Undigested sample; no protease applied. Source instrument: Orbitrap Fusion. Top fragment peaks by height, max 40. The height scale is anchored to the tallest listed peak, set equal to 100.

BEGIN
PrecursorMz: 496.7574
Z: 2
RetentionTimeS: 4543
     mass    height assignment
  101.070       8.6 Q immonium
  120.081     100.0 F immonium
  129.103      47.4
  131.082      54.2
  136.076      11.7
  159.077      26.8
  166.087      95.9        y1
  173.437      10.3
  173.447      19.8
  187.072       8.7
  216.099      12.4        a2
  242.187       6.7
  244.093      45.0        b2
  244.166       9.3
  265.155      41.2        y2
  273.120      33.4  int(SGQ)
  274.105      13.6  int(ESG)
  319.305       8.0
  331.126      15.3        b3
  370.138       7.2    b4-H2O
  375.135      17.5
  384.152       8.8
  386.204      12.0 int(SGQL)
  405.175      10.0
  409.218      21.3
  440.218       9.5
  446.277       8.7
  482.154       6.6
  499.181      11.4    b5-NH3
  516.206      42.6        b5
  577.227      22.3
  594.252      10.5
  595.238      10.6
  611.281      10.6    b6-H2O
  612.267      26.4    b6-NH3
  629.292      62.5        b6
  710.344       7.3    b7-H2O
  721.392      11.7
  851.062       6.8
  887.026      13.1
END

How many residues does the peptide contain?
Length: 9 residues.

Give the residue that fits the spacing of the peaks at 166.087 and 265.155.
Spacing 99.068 -> valine (V), residue mass 99.068.

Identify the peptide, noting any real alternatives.
NESGQLVVF 99%

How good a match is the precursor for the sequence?
The calculated value is m/z 496.7560, and the resulting error is +2.8 ppm.

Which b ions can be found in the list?
b2, b3, b5 and b6.

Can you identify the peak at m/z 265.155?
For m/z 265.155, the assignment is y2: the last 2 residues (VF), charge 1+.

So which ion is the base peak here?
The signal at m/z 120.081 corresponds to F immonium, namely the immonium ion of phenylalanine.